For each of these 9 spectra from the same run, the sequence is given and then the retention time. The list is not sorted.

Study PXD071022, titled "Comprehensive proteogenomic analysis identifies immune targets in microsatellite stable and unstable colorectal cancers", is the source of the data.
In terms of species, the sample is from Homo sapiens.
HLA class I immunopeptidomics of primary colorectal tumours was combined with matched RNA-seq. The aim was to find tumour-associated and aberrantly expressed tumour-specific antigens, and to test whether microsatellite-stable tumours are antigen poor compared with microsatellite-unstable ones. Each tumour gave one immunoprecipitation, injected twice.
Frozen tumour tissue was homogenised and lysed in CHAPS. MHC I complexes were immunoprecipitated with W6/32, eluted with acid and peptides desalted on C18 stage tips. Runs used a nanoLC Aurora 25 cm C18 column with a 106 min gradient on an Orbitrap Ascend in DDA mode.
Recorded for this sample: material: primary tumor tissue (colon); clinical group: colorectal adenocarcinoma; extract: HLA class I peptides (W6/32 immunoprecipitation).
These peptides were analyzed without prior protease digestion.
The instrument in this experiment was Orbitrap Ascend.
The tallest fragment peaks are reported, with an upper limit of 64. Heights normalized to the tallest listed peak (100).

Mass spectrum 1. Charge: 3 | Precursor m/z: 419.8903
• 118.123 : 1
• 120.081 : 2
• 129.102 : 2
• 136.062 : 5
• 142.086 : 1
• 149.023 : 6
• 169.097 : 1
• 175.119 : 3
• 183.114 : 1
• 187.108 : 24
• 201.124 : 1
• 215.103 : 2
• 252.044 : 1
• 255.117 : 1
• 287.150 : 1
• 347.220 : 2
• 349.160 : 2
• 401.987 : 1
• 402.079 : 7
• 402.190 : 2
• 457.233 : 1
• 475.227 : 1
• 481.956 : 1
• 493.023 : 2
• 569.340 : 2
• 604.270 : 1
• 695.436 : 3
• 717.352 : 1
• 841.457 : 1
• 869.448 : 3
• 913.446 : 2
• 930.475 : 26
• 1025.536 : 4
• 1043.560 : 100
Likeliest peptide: DVIGRIENGER (99%)
Labelled peaks:
- 175.119: y1
- 187.108: a2
- 215.103: b2
- 457.233: y8-NH3 2+
- 475.227: y4
- 604.270: y5
- 717.352: y6
- 913.446: y8-NH3
- 930.475: y8
- 1043.560: y9
Elution time: 53.7 minutes

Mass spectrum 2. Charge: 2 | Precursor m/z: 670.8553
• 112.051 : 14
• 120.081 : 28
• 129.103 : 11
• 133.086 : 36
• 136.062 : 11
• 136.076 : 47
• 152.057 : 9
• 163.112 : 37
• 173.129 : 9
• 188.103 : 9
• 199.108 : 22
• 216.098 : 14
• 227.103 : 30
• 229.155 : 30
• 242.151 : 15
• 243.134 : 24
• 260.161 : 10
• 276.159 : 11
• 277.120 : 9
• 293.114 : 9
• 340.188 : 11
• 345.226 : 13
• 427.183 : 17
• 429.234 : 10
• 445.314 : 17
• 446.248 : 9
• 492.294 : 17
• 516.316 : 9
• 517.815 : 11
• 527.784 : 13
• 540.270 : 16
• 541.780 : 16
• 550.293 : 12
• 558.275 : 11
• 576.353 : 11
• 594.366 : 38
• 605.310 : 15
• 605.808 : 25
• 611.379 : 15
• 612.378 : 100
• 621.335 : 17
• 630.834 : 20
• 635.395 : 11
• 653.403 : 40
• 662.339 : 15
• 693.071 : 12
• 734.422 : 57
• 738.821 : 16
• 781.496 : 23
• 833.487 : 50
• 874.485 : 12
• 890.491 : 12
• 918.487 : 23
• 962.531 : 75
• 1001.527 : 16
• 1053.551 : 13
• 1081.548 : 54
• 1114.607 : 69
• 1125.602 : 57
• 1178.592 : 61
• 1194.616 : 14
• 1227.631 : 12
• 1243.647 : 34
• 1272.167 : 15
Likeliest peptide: PELFRQFYQL (99%)
Labelled peaks:
- 120.081: Imm-F
- 136.076: Imm-Y
- 199.108: a2
- 227.103: b2
- 242.151: y2-H2O
- 243.134: y2-NH3
- 260.161: y2
- 340.188: b3
- 605.310: b9 2+
- 662.339: precursor-NH3 2+
- 890.491: a7
- 918.487: b7
- 1001.527: y7
- 1053.551: a8
- 1081.548: b8
- 1114.607: y8
- 1243.647: y9
Elution time: 110.2 minutes

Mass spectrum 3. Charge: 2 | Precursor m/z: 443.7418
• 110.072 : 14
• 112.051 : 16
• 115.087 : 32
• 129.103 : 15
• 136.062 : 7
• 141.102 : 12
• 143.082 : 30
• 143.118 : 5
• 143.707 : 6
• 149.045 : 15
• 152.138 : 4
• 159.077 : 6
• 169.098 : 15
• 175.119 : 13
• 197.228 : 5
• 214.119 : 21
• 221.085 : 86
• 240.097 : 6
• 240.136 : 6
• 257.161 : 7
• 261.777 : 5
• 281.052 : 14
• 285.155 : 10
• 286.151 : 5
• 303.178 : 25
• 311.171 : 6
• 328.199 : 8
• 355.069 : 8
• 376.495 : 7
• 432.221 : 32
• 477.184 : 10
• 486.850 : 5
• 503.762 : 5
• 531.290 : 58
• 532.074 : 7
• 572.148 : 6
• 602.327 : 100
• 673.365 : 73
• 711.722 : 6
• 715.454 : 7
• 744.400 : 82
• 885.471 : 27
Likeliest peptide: AAAAAVEQR (99%)
Labelled peaks:
- 115.087: a2
- 143.082: b2
- 175.119: y1
- 214.119: b3
- 257.161: a4
- 285.155: b4
- 286.151: y2-NH3
- 303.178: y2
- 432.221: y3
- 531.290: y4
- 602.327: y5
- 673.365: y6
- 744.400: y7
Elution time: 14.4 minutes

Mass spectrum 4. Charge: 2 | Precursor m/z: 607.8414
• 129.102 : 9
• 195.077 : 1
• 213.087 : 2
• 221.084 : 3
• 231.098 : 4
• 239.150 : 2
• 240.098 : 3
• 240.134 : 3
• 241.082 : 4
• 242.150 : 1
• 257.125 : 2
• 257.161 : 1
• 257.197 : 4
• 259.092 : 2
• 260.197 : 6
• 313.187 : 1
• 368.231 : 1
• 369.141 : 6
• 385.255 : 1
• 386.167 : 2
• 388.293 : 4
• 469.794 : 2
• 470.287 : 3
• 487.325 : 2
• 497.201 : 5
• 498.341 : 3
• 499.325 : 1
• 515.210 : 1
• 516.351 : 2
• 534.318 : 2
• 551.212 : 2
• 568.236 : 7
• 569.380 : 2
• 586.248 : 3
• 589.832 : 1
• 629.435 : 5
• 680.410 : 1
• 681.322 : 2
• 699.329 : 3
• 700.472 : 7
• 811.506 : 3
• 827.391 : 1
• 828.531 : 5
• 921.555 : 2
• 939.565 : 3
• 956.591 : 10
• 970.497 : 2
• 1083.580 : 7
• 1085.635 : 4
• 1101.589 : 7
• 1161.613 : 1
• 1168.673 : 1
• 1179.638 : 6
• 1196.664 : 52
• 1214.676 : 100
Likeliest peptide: EEQQALQKKL (99%)
Labelled peaks:
- 231.098: a2
- 241.082: b2-H2O
- 259.092: b2
- 260.197: y2
- 313.187: int(QAL)
- 369.141: b3-H2O
- 385.255: int(QKK)
- 386.167: int(EQQ)
- 388.293: y3
- 470.287: y8-NH3 2+
- 497.201: b4-H2O
- 498.341: y4-H2O
- 499.325: y4-NH3
- 515.210: b4
- 516.351: y4
- 534.318: y9-H2O 2+
- 568.236: b5-H2O
- 586.248: b5
- 629.435: y5
- 681.322: b6-H2O
- 699.329: b6
- 700.472: y6
- 811.506: y7-NH3
- 827.391: b7
- 828.531: y7
- 939.565: y8-NH3
- 956.591: y8
- 1083.580: b9
- 1085.635: y9
- 1214.676: precursor
Elution time: 32.1 minutes

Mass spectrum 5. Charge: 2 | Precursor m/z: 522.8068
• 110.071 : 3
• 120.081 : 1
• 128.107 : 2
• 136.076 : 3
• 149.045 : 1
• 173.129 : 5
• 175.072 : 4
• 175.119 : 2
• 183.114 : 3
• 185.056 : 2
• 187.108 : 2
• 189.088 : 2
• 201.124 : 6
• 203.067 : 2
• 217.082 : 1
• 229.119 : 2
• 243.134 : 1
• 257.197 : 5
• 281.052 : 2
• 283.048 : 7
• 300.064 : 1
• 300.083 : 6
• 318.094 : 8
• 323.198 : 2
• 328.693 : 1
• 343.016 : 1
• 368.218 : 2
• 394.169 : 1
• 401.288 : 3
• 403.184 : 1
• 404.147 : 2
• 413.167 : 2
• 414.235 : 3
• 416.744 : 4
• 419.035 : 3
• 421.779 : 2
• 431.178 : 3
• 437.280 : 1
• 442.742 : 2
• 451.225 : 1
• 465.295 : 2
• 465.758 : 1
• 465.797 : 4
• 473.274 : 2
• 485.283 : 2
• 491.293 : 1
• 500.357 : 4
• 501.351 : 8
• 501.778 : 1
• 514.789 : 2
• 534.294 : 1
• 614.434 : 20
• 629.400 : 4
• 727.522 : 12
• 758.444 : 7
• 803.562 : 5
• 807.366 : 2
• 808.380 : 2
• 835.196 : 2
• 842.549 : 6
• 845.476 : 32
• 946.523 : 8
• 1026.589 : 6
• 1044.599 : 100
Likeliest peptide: DSDILVRKV (99%)
Labelled peaks:
- 175.072: a2
- 185.056: b2-H2O
- 203.067: b2
- 300.083: b3-H2O
- 318.094: b3
- 403.184: a4
- 413.167: b4-H2O
- 421.779: y7 2+
- 431.178: b4
- 465.295: y8 2+
- 501.351: y4
- 614.434: y5
- 727.522: y6
- 842.549: y7
Likely interfering peptide: VTSEEVIIR (2+, m/z 523.30): y1 175.119, b2 201.124, y3 401.288, y4 500.357, y5 629.400, y6 758.444, y7 845.476, y8 946.523
Elution time: 48.8 minutes

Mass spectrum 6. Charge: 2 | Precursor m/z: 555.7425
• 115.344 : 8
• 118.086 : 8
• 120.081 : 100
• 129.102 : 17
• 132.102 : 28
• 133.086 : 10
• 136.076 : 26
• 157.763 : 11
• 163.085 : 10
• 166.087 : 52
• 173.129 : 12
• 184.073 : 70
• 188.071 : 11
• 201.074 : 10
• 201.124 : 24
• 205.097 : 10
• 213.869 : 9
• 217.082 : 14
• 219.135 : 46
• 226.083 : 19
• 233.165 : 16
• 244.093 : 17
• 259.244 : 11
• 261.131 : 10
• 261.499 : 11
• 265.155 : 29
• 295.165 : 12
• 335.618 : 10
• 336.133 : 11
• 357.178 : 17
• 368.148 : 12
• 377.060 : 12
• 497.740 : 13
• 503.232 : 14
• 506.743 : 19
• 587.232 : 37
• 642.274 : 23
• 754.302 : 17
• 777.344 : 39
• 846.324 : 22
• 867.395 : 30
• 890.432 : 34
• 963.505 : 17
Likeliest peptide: NEIDDMQVF (99%)
Labelled peaks:
- 120.081: Imm-F
- 166.087: y1
- 226.083: b2-H2O
- 244.093: b2
- 265.155: y2
- 357.178: b3
- 587.232: b5
- 754.302: y6
- 846.324: b7
- 867.395: y7
Elution time: 94.3 minutes

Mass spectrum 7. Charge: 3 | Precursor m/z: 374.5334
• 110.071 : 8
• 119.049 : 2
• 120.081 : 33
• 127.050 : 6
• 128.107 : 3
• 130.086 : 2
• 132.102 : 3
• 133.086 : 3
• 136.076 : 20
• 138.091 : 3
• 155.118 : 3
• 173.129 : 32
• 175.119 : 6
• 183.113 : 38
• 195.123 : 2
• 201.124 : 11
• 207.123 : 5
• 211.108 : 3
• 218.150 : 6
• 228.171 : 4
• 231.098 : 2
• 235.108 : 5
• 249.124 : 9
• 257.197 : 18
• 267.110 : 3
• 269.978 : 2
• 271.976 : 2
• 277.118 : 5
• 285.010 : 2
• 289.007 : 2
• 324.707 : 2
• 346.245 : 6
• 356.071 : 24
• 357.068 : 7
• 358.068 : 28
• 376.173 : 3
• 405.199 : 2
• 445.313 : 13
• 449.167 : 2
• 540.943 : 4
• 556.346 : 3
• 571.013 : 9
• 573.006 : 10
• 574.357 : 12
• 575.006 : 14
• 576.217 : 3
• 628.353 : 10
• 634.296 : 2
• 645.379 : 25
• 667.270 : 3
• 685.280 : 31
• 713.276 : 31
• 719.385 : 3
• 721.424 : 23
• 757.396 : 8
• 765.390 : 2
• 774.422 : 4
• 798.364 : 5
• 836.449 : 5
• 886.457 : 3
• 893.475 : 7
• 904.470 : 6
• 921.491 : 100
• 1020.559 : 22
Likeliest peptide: EVGDFEVKAK (99%)
Labelled peaks:
- 120.081: Imm-F
- 130.086: y1-NH3
- 201.124: a2
- 211.108: b2-H2O
- 218.150: y2
- 346.245: y3
- 445.313: y4
- 556.346: y5-H2O
- 574.357: y5
- 721.424: y6
- 836.449: y7
- 893.475: y8
Likely interfering peptide: TVFESRNLR (3+, m/z 374.54): y1 175.119, y5 645.379, y6 774.422, y7 921.491, y8 1020.559
Elution time: 39.9 minutes

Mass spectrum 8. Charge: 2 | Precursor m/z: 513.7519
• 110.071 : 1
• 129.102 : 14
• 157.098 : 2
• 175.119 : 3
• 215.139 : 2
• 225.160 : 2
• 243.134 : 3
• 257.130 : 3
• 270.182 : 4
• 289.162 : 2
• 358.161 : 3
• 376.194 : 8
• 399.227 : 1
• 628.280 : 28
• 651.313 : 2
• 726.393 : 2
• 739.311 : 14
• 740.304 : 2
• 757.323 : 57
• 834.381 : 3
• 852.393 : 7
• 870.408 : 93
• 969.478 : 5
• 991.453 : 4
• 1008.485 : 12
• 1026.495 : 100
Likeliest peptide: GVIEDHSNR (99%)
Labelled peaks:
- 110.071: Imm-H
- 129.102: a2
- 157.098: b2
- 175.119: y1
- 215.139: int(IE-CO)
- 243.134: int(IE)
- 257.130: y4 2+
- 270.182: b3
- 289.162: y2
- 358.161: int(IED)
- 376.194: y3
- 399.227: b4
- 628.280: y5
- 651.313: b6
- 739.311: y6-H2O
- 757.323: y6
- 834.381: b8-H2O
- 852.393: b8
- 870.408: y7
- 969.478: y8
- 1026.495: precursor
Elution time: 15.8 minutes

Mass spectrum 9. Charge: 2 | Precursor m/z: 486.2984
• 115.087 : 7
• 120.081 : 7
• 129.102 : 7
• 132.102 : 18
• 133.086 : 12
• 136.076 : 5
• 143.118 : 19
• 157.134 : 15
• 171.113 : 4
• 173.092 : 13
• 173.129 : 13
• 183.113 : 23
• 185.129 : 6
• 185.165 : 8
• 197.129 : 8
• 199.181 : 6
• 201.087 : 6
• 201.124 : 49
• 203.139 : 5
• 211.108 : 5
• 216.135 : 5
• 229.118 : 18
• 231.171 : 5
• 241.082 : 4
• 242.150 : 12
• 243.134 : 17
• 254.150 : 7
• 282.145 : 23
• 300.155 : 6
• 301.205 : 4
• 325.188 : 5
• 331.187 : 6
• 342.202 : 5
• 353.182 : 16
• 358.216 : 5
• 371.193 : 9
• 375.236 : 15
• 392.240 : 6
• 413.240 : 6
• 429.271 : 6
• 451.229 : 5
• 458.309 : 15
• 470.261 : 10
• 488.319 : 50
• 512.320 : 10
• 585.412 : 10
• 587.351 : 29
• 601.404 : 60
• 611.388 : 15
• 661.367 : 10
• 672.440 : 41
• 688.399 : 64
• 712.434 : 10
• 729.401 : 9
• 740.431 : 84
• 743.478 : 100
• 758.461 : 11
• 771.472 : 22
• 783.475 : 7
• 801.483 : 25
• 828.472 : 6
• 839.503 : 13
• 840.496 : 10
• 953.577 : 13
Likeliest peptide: VEALTLRGI (95%)
Labelled peaks:
- 132.102: y1
- 171.113: y2-H2O
- 201.124: a2
- 211.108: b2-H2O
- 229.118: b2
- 282.145: b3-H2O
- 300.155: b3
- 392.240: b7 2+
- 413.240: b4
- 458.309: y4
- 672.440: y6
- 743.478: y7
- 783.475: b7
- 840.496: b8
Likely interfering peptide: EVAALIRSL (2+, m/z 486.30): b4 371.193, y3 375.236, y4 488.319, y5 601.404
Elution time: 90.0 minutes